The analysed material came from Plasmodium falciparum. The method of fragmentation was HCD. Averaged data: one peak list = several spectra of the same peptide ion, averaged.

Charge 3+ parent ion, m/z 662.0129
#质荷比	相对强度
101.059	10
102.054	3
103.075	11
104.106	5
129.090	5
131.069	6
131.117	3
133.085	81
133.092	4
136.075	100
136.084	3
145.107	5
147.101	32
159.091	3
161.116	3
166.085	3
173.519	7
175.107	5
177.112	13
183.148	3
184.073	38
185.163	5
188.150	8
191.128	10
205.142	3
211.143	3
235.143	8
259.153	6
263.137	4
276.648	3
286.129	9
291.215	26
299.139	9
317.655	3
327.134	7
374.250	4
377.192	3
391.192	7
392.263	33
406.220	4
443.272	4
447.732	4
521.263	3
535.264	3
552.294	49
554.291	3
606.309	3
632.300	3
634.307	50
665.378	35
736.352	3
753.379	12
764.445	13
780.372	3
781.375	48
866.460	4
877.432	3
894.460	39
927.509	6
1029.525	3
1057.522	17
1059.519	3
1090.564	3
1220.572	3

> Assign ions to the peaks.
y1 = 291.215, y2 = 392.263, y3 = 552.294, y3^2 = 276.648, y4 = 665.378, y5 = 764.445, y6 = 927.509, y7 = 1090.564, b1 = 259.153, b2 = 406.220, b4 = 634.307, b5 = 781.375, b6 = 894.460, b7 = 1057.522, y2-18 = 374.250, y3-17 = 535.264, b6-17 = 877.432, a4 = 606.309, a5 = 753.379, a6 = 866.460, a7 = 1029.525, internal-YV-28 = 235.143, internal-YV = 263.137, internal-YY-28 = 299.139, internal-YY = 327.134, immonium Y = 136.075, cleaved tag = 145.107

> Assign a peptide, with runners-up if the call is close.
(itraq4)-NFNNFLYYVIC(cam)TK(itraq4) (confident, 99%)